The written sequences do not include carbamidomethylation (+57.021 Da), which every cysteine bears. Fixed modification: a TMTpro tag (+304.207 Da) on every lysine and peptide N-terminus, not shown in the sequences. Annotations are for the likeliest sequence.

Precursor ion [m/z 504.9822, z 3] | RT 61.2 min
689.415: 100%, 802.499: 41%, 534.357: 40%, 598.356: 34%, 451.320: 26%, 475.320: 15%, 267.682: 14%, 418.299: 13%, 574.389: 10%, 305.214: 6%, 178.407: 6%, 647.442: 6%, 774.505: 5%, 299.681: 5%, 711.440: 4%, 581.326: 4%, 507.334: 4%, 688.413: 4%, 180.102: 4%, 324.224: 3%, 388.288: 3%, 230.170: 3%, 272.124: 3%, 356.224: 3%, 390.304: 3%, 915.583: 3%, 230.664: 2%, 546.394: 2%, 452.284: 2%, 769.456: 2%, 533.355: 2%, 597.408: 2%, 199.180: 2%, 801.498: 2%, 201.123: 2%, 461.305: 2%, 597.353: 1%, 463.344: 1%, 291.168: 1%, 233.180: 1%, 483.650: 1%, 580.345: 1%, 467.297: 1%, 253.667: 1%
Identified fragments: 451.320 y1, 598.356 y2, 299.681 y2^2, 711.440 y3, 356.224 y3^2, 418.299 b1, 475.320 b2, 574.389 b3, 689.415 b4, 802.499 b5, 915.583 b6, 534.357 y2-CH4SO, 580.345 y2-H2O, 581.326 y2-NH3, 267.682 y2-CH4SO^2, 291.168 y2-NH3^2, 647.442 y3-CH4SO, 324.224 y3-CH4SO^2, 390.304 a1, 546.394 a3, 774.505 a5, 483.650 precursor-CH4SO^3, 272.124 internal GVD, 305.214 intact tag
First choice: IGVDLIM[Oxidation]K (99%)
Mods: oxidation on M7
Precursor mass error: +0.4 ppm
Share of listed intensity explained: 88%
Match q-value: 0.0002
Taxon: Homo sapiens
Order not shown by the fragments: none

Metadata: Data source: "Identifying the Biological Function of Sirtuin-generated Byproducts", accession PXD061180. The sample was sourced from Homo sapiens. Sample details: strain: HCT116; material: cell lysate; extract: soluble fraction after 48-58 °C heat gradient; multiplexed treatments: water control, O-acetyl-ADP-ribose, ADP-ribose, nicotinamide, NAD, AMP (1 mM each). Peptides were generated by digestion with trypsin. Which instrument and fragmentation? Orbitrap Fusion Lumos and HCD.